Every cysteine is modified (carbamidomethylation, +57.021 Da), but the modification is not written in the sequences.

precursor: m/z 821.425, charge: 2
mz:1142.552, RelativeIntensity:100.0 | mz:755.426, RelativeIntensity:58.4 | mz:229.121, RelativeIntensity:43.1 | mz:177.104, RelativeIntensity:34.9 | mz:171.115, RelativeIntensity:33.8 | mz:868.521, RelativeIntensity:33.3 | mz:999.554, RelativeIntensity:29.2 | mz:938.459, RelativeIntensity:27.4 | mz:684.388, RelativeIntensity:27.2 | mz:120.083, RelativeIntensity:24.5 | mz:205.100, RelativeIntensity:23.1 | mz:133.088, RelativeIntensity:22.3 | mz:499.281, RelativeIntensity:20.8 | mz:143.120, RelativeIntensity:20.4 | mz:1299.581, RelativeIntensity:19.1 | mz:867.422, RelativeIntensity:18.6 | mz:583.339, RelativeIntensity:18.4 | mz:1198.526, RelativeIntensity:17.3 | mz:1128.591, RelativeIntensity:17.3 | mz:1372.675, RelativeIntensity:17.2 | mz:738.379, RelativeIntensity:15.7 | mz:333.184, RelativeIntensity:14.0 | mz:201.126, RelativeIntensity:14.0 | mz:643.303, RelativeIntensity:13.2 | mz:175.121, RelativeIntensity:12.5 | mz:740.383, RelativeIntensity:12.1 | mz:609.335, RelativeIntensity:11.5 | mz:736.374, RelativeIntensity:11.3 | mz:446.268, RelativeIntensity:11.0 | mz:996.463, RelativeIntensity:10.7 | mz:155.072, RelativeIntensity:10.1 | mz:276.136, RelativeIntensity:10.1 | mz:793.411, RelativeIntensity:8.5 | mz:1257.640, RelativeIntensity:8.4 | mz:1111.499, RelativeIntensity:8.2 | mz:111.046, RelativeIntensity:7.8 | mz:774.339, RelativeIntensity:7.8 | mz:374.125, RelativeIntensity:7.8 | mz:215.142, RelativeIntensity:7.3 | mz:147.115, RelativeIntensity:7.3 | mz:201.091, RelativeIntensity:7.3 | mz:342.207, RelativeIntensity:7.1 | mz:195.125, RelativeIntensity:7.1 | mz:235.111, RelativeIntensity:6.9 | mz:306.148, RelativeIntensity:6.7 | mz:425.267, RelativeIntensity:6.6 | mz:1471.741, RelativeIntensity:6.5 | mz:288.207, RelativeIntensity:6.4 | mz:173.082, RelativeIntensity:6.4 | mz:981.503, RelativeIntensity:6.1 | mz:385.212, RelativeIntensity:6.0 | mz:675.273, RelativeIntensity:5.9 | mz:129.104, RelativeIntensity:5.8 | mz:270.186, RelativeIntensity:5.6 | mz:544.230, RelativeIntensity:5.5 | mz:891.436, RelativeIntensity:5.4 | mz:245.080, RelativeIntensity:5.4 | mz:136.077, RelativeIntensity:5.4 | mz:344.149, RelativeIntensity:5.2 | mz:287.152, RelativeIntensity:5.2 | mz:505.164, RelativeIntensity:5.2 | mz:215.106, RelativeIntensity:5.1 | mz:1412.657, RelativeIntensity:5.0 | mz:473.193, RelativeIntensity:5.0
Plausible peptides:
1. AVVDEEMIATGTHIR (prob. 0.99)
Formula: C69H116N20O24S | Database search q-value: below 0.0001 | From protein: Thioesterase (CKN69_10420, A0A2R8A0F6) | Location: 94-108 | Taxon: Carnobacterium divergens | Residues the ladder does not order: A1-V2, G11-T12
Peak assignments: 755.426 -> y7+, 171.115 -> b2+, 999.554 -> y9+, 684.388 -> y6+, 143.120 -> a2+, 583.339 -> y5+, 1128.591 -> y10+, 1372.675 -> y12+, 643.303 -> b6+, 175.121 -> y1+, 736.374 -> y13++, 1257.640 -> y11+, 774.339 -> b7+, 374.125 -> int(DEE), 425.267 -> y3+, 1471.741 -> y13+, 288.207 -> y2+, 385.212 -> b4+, 270.186 -> b3+, 344.149 -> int(VDE), 505.164 -> int(DEEM), 473.193 -> int(VDEE)

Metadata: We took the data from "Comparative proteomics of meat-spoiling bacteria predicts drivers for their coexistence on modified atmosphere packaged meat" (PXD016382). Recorded for this sample: material: bacterial cells; medium: meat simulation medium; time: exponential growth phase. The proteins were cleaved with trypsin. Run on Q Exactive HF-X, fragmented with HCD.